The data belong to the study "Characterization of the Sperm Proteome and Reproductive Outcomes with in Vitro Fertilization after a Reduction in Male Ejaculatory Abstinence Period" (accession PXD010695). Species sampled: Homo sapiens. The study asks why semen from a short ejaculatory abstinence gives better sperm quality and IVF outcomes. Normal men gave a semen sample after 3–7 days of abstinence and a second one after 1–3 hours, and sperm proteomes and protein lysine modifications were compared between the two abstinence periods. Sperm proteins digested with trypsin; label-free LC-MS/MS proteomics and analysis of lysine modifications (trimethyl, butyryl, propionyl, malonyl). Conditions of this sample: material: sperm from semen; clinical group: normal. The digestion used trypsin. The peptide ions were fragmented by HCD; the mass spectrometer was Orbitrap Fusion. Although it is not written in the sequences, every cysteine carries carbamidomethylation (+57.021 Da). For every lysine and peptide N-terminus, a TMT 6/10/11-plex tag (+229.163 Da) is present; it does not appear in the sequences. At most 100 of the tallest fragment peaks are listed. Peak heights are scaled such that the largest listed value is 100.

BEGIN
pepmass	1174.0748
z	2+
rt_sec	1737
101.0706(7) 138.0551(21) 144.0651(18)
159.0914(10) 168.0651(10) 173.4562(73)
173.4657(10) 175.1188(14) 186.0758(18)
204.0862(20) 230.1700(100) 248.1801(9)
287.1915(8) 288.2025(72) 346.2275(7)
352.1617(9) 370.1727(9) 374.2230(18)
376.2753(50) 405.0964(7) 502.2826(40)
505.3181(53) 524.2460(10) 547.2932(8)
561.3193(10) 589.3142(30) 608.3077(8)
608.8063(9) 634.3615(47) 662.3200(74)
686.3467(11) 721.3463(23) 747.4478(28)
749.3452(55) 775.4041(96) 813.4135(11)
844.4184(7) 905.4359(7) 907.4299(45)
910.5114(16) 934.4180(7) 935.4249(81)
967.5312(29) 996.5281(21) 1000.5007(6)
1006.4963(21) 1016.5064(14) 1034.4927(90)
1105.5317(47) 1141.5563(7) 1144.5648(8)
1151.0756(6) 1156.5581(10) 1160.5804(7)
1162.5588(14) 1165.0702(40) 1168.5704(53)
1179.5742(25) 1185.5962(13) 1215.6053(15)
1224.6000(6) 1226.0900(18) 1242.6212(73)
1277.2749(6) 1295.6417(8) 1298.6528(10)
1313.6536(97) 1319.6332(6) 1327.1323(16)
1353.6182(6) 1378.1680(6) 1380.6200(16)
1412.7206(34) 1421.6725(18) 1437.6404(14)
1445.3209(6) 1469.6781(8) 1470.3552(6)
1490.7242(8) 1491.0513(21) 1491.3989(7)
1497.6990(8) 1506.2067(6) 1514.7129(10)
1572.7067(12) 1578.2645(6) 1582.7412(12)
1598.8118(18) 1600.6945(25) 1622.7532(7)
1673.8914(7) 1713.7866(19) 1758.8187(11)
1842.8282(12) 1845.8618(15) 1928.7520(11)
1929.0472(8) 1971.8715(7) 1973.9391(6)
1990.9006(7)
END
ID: GSQSCWVAGW(diox)GYIEEK - 90%
Mods: dioxidation on W10 | Chemical formula: C99[13C]8H157N23[15N]2O32S | Precursor error: -0.2 ppm | Intensity explained: 60% | Bonds covered: 15 of 15 | Protein match: Acrosin (ACR, P10323) | Residues: 173-188 | Organism: Homo sapiens | Measured neutral mass: 2346.135 Da | Residues whose order the peaks leave open: none
Matched peaks:
- 376.2753: y1
- 505.3181: y2
- 634.3615: y3
- 747.4478: y4
- 910.5114: y5
- 967.5312: y6
- 1185.5962: y7
- 1242.6212: y8
- 1313.6536: y9
- 1412.7206: y10
- 1598.8118: y11
- 1758.8187: y12
- 1845.8618: y13
- 1973.9391: y14
- 287.1915: b1
- 374.2230: b2
- 502.2826: b3
- 589.3142: b4
- 749.3452: b5
- 935.4249: b6
- 1034.4927: b7
- 1105.5317: b8
- 1162.5588: b9
- 1380.6200: b10
- 1437.6404: b11
- 1600.6945: b12
- 1713.7866: b13
- 1842.8282: b14
- 1971.8715: b15
- 1168.5704: y7-NH3
- 1224.6000: y8-H2O
- 1295.6417: y9-H2O
- 346.2275: a2
- 561.3193: a4
- 721.3463: a5
- 907.4299: a6
- 1006.4963: a7
- 1572.7067: a12
- 1165.0702: prec-H2O 2+
- 101.0706: immonium Q
- 159.0914: immonium W
- 230.1700: tag ion